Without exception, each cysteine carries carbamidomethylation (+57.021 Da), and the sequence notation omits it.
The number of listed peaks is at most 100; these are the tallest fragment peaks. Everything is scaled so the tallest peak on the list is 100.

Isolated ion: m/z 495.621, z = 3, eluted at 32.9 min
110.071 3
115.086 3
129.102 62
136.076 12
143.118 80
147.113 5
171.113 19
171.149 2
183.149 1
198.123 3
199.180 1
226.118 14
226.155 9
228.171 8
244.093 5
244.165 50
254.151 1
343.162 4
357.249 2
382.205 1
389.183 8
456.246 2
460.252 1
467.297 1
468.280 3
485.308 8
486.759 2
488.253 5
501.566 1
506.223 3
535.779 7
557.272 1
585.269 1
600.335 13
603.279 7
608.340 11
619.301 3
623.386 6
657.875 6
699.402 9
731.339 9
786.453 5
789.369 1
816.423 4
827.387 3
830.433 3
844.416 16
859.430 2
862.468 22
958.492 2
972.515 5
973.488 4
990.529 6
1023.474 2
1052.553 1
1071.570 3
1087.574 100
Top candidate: AVVKPQYVDQIPK
Certainty: almost certain
Mods: none; Matched intensity: 89%; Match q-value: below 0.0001; Protein: ABC transporter domain-containing protein (SMACR_02792, A0A8S8ZVH1); Organism: Sordaria macrospora; Neutral mass: 1483.841 Da; Order taken from the database: A1-V2
Assignments: y1-H2O+ (129.102); imm Y (136.076); a2+ (143.118); y1+ (147.113); b2+ (171.113); internal PQ-CO (198.123); internal PQ (226.118); y2-H2O+ (226.155); internal VK (228.171); internal DQ (244.093); y2+ (244.165); internal VDQ (343.162); y3+ (357.249); internal PQY (389.183); internal VDQI (456.246); y4-H2O+ (467.297); y4-NH3+ (468.280); y4+ (485.308); y8-H2O++ (486.759); internal PQYV (488.253); internal QYVD (506.223); y9-NH3++ (535.779); y5+ (600.335); internal PQYVD (603.279); y10++ (608.340); b6+ (623.386); y11++ (657.875); y6+ (699.402); internal PQYVDQ (731.339); b7+ (786.453); y7+ (862.468); y8-H2O+ (972.515); y8+ (990.529); y9+ (1087.574)

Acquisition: The sample material stems from Sordaria macrospora. Digestion was done with trypsin.